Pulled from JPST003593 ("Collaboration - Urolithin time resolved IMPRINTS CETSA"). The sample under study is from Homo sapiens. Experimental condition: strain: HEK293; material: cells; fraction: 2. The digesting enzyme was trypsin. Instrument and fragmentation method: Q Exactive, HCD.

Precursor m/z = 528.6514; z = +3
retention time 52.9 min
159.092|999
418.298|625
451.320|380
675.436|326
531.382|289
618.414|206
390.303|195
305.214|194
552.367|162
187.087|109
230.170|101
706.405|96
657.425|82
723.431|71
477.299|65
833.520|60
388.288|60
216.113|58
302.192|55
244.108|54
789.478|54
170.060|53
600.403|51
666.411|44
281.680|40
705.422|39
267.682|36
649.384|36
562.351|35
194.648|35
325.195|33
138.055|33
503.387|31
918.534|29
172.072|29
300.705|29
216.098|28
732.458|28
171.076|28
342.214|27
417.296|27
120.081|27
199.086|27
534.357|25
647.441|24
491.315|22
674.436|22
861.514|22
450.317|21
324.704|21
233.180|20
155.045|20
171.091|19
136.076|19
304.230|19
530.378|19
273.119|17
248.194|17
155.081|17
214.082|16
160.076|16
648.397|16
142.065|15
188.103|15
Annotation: 159.092: imm W, 418.298: b1, 451.320: y1, 675.436: b4, 531.382: b2, 618.414: b3, 390.303: a1, 305.214: cleaved tag, 552.367: y2, 706.405: y4-NH3, 657.425: b4-H2O, 723.431: y4, 833.520: a5, 216.113: internal-GW-CO, 244.108: internal-GW, 600.403: b3-H2O, 666.411: y3, 705.422: y4-H2O, 267.682: y2-H2O 2+, 649.384: y3-NH3, 325.195: y3-NH3 2+, 503.387: a2, 918.534: b6, 172.072: internal-GN, 216.098: internal-NT, 534.357: y2-H2O, 647.441: a4, 861.514: b5, 324.704: y3-H2O 2+, 273.119: internal-GNT, 648.397: y3-H2O, 188.103: internal-NT-CO
Match: [+304.2071]-LISGWGNTK[+304.2071]
Estimated probability: 0.99
Mods: a TMTpro tag on the N-terminus and a TMTpro tag on K9; Elemental formula: C60[13C]14H120N14[15N]4O19; Calculated monoisotopic mass: 1582.9328 Da; Error: -0.3 ppm; Backbone bonds with an ion: 8 of 8; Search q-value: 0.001